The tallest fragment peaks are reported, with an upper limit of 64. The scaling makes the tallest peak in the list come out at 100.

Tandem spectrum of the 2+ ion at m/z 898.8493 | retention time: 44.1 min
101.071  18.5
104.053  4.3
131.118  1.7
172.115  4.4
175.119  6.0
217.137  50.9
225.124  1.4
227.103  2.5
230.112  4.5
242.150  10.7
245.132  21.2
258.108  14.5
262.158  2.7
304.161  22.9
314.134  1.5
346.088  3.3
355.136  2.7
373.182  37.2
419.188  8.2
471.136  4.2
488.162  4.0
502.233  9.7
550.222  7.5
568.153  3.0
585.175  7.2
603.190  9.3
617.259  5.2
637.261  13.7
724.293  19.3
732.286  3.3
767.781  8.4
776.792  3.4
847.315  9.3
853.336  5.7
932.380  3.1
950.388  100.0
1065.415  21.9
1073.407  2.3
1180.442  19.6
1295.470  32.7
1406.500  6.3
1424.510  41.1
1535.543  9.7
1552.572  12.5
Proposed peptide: MLQEDDDPESSMDER, 0.99
Modifications: none | Theoretical neutral mass: 1795.6877 Da | Share of listed intensity explained: 86% | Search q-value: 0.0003 | Stretches of unproven order: M1-L2, S11-M12
Ions assigned: 101.071 [imm(Q)], 104.053 [imm(M)], 175.119 [y1], 217.137 [a2], 227.103 [int(PE)], 230.112 [int(QE-28)], 242.150 [int(LQ)], 245.132 [b2], 258.108 [int(QE)], 304.161 [y2], 314.134 [int(PES)], 346.088 [int(DDD)], 419.188 [y3], 488.162 [int(QEDD)], 502.233 [b4], 617.259 [b5], 637.261 [y5], 724.293 [y6], 732.286 [b6], 767.781 [y13-18^2], 776.792 [y13^2], 847.315 [b7], 853.336 [y7], 932.380 [y8-18], 950.388 [y8], 1065.415 [y9], 1073.407 [b9], 1180.442 [y10], 1295.470 [y11], 1406.500 [y12-18], 1424.510 [y12], 1535.543 [y13-17], 1552.572 [y13]

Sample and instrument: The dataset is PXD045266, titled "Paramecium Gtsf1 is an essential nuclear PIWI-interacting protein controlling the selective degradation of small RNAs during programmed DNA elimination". The biological source of the sample is Paramecium triaurelia. Sample details: strain: 51; material: whole cells; time: about 1.5 h before onset of autogamy; extract: anti-FLAG immunoprecipitation. The digest was prepared with trypsin. MS instrument: LTQ Orbitrap Elite.